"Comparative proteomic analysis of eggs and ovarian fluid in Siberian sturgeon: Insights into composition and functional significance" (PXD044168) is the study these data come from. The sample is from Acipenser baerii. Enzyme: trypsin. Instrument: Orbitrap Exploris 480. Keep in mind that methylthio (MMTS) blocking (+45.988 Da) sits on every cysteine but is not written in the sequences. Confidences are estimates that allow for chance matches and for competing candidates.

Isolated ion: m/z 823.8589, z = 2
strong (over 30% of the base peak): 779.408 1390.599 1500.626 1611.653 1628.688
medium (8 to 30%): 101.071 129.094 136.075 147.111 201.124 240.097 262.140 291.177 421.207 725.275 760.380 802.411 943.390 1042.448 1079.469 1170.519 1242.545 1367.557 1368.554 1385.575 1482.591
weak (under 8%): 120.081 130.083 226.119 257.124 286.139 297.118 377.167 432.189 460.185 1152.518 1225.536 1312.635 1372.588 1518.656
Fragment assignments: 147.111 = y1, 262.140 = y2, 725.275 = y5, 943.390 = y7, 1042.448 = y8, 1170.519 = y9, 1390.599 = y11, 1518.656 = y12, 257.124 = b2, 1385.575 = b11, 1500.626 = b12, 1152.518 = y9-H2O, 1372.588 = y11-H2O, 240.097 = b2-NH3, 297.118 = b3-NH3, 460.185 = b4-NH3, 1367.557 = b11-H2O, 1368.554 = b11-NH3, 1482.591 = b12-H2O, 101.071 = a1, 120.081 = Imm-F, 136.075 = Imm-Y
Best match: QQGYQVAFYYDDK with a sodium ion in place of a proton (+21.982 Da); the site is not settled (90%)